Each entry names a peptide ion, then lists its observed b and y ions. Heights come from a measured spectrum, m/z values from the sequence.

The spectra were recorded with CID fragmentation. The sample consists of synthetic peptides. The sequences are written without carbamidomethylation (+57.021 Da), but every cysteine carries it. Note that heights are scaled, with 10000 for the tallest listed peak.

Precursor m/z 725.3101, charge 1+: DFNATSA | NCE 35
263.103=1000 b2
349.172=400 y4
377.146=600 b3
448.183=2400 b4
463.215=1801 y5
549.230=10000 b5
610.283=200 y6
636.262=4800 b6

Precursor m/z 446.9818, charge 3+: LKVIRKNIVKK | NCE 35
147.113=300 y1
242.186=1600 b2
275.208=100 y2
341.255=600 b3
369.771=300 b6^2
374.276=200 y3
426.793=700 b7^2
483.335=400 b8^2
487.360=100 y4
499.845=2700 y8^2
532.869=1200 b9^2
549.380=10000 y9^2
596.916=3501 b10^2
601.403=200 y5
610.440=100 b5
613.427=1400 y10^2
1064.730=100 b9

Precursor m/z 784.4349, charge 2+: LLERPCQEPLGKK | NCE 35
275.208=333 y2
332.229=778 y3
356.218=111 b3
400.237=111 y7^2
445.313=333 y4
512.319=1666 b4
513.755=444 b8^2
542.366=4333 y5
562.282=444 b9^2
606.830=1555 y10^2
609.372=333 b5
618.824=111 b10^2
647.335=667 b11^2
671.409=889 y6
711.382=2778 b12^2
727.893=444 y12^2
769.403=555 b6
897.461=1777 b7
959.498=222 y8
1026.504=10000 b8
1056.551=1666 y9
1123.556=333 b9
1212.652=222 y10
1236.641=4666 b10
1293.662=3555 b11
1341.694=111 y11
1421.757=2000 b12

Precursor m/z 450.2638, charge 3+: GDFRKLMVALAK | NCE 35
147.113=1539 y1
218.150=769 y2
331.234=1539 y3
359.206=5385 b6^2
373.236=1539 y7^2
402.271=6925 y4
424.726=4615 b7^2
437.283=769 y8^2
474.260=1539 b8^2
501.340=10000 y5
509.779=1539 b9^2
515.334=2308 y9^2
566.321=3845 b10^2
588.868=5385 y10^2
601.839=3845 b11^2
604.320=3077 b5
632.380=6155 y6
646.381=1539 y11^2
717.404=769 b6

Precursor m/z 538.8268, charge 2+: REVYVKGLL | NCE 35
245.186=400 y2
286.151=300 b2
302.207=300 y3
385.219=1200 b3
388.227=500 b6^2
416.737=2300 b7^2
430.302=2100 y4
460.776=300 y8^2
473.279=5898 b8^2
529.371=3701 y5
548.283=1899 b4
647.351=10000 b5
692.434=200 y6
775.446=5898 b6
832.468=800 b7
920.545=200 y8

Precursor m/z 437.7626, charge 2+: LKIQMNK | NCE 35
147.113=200 y1
242.186=2100 b2
261.156=300 y2
355.270=900 b3
364.710=100 b6^2
381.221=1899 y6^2
392.196=800 y3
483.329=200 b4
520.255=1500 y4
614.369=300 b5
633.339=10000 y5
728.412=300 b6
761.434=300 y6